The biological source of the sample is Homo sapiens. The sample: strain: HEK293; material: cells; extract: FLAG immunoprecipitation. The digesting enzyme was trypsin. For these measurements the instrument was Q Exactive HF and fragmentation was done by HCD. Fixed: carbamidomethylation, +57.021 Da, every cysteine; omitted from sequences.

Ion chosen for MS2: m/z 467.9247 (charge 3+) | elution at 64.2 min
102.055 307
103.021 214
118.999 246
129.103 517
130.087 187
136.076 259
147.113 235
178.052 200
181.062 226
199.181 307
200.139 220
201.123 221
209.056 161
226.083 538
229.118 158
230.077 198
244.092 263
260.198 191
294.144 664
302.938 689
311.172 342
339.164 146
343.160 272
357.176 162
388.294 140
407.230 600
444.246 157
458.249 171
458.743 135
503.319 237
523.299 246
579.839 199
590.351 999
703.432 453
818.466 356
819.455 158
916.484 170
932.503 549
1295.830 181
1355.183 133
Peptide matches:
1. ENIINDLSDKLK - confident, 99%
Chemical formula: C60H104N16O22
Share of listed intensity explained: 58%
Source protein: RB1-inducible coiled-coil protein 1 (RB1CC1, Q8TDY2)
Annotated peaks: 102.055 is a1+, 129.103 is y1-H2O+, 130.087 is y1-NH3+, 147.113 is y1+, 201.123 is internal LS, 226.083 is b2-H2O+, 229.118 is internal DL, 230.077 is internal ND, 244.092 is b2+, 260.198 is y2+, 339.164 is b3-H2O+, 343.160 is internal IND, 357.176 is b3+, 388.294 is y3+, 444.246 is internal LSDK, 458.249 is y8-NH3++, 503.319 is y4+, 523.299 is y9++, 579.839 is y10++, 590.351 is y5+, 703.432 is y6+, 818.466 is y7+, 932.503 is y8+